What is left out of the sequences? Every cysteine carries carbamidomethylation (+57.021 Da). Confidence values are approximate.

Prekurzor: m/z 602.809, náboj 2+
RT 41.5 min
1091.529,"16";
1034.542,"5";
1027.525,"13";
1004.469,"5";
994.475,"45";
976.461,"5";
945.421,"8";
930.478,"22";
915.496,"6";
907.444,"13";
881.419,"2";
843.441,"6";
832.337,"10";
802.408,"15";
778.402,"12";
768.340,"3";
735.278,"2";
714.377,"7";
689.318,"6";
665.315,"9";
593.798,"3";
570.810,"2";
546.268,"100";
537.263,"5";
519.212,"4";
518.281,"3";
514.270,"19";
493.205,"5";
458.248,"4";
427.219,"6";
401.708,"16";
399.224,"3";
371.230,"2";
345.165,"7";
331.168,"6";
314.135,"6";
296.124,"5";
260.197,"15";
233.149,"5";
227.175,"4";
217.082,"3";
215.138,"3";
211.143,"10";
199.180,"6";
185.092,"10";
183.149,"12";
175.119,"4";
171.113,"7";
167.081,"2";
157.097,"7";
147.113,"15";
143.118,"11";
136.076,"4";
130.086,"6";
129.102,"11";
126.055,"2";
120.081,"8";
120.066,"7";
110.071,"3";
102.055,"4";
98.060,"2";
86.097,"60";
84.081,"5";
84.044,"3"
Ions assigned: y(1) 147.113 | y(2) 260.197 | y(4) 518.281 | y(5) 665.315 | y(6) 778.402 | y(7) 907.444 | y(8) 994.475 | y(9) 1091.529 | y(9)^2+ 546.268 | b(2) 211.143 | b(4) 427.219 | b(8) 945.421 | y(1)-18 129.102 | y(1)-17 130.086 | y(3)-18 371.230 | y(7)-64 843.441 | y(8)-64 930.478 | y(8)-18 976.461 | y(9)-64 1027.525 | y(9)-64^2+ 514.270 | y(9)-18^2+ 537.263 | b(8)-64 881.419 | a(2) 183.149 | a(4) 399.224 | parent-64^2+ 570.810 | parent-18^2+ 593.798 | internal PS-28 157.097 | internal PS-18 167.081 | internal PS 185.092 | internal SE 217.082 | internal PSE-18 296.124 | internal PSE 314.135 | internal ELM[Oxidation]E 519.212 | imm E-18 84.044 | imm K-17 84.081 | imm L/I 86.097 | imm E 102.055
Suggested sequence: IPSELM[Oxidation]EEIK (very strong, 99%)
PTMs: oxidation on M6; Theoretical neutral mass: 1203.6057 Da; Protein: Uncharacterized protein (SMACR_12071, A0A8S8ZY69); Taxon: Sordaria macrospora; Measured neutral mass: 1203.603 Da; Stretches of unproven order: none

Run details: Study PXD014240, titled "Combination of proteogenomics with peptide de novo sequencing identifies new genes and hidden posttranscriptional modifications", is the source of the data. In terms of species, the sample is from Sordaria macrospora. Recorded for this sample: strain: R19027 (wild type); genotype: wild type; genome: PRJNA391581; material: mycelium; time: 7 days; medium: BMM liquid medium; method: trypsin digestion, pH 8. The proteins underwent trypsin digestion.